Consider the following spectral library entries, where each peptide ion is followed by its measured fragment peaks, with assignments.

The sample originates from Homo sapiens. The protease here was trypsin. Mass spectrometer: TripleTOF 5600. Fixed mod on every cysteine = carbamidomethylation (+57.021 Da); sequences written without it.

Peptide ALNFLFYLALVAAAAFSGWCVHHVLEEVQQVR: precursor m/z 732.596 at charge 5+
86.098	61 immonium L/I;
120.083	38 immonium F;
136.080	20 immonium Y;
143.082	23;
157.136	44 a2;
185.131	36 b2;
185.168	18;
214.122	49 internal AAA;
233.168	21;
234.126	28;
242.151	20 internal VAA;
284.202	36 internal ALV;
313.194	19;
355.235	23 internal ALVA;
358.188	20;
375.206	30 internal LNF;
402.250	21 y3;
471.264	19;
495.270	37;
530.311	28 y4;
629.379	32 y5;
706.407	30 b6;
755.435	18;
758.422	35 y6;
816.927	31 y13^2;
817.450	22;
852.427	26;
852.454	43;
864.374	21;
869.470	50 b7;
874.377	18;
887.442	23;
887.470	45 y7;
887.502	30;
938.474	40 y15^2;
938.492	37;
938.518	18;
981.998	72 y16^2;
982.022	55;
982.568	20;
1000.536	41;
1000.557	90 y8;
1000.583	100;
1053.615	37;
1053.650	19;
1055.529	64 y17^2;
1055.558	47;
1091.047	23 y18^2;
1091.086	35;
1091.535	22;
1091.571	20;
1099.602	34;
1099.630	82 y9;
1126.571	30 y19^2;
1127.092	24;
1162.098	55 y20^2;
1198.127	26;
1236.685	90 y10;
1236.746	42;
1373.700	25;
1373.744	33 y11;
1373.787	37;
1373.815	22
Assignment confidence: very high, 99%

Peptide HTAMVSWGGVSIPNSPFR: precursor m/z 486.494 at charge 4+
86.094	16 immonium L/I;
110.069	9 immonium H;
130.062	9;
159.090	32 immonium W;
187.091	7;
195.081	8;
212.102	13 internal PN;
226.116	6;
239.100	7;
239.116	10 b2;
244.124	7;
248.115	8;
274.123	9;
283.143	12;
297.154	6;
299.133	7 internal PNS;
301.146	12;
310.149	12 b3;
350.679	8 y6-NH3^2;
351.196	6;
359.189	25 y6^2;
402.216	12 y3-NH3;
419.221	6;
419.244	24 y3;
441.182	14;
441.199	13 b4;
442.196	12;
469.217	7;
470.211	7;
471.226	6;
489.250	6 y4-NH3;
506.271	42 y4;
507.263	8;
512.258	14;
522.240	8 b5-H2O;
540.263	25 b5;
554.773	7;
591.257	6;
603.295	11 y5-NH3;
609.275	29 b6-H2O;
609.303	14;
620.314	39 y5;
620.335	11;
621.296	7;
627.286	20 b6;
627.304	21;
699.347	6 y6-H2O;
699.390	6;
700.326	12;
700.352	17 y6-NH3;
717.363	100 y6;
717.391	30;
718.353	19;
718.383	37;
909.406	9 b9-H2O;
917.454	7;
917.502	14;
918.487	6;
927.413	20 b9;
927.441	8;
1095.512	6 b11-H2O;
1096.490	8;
1113.506	9 b11;
1131.594	6
Assignment confidence: very high, 99%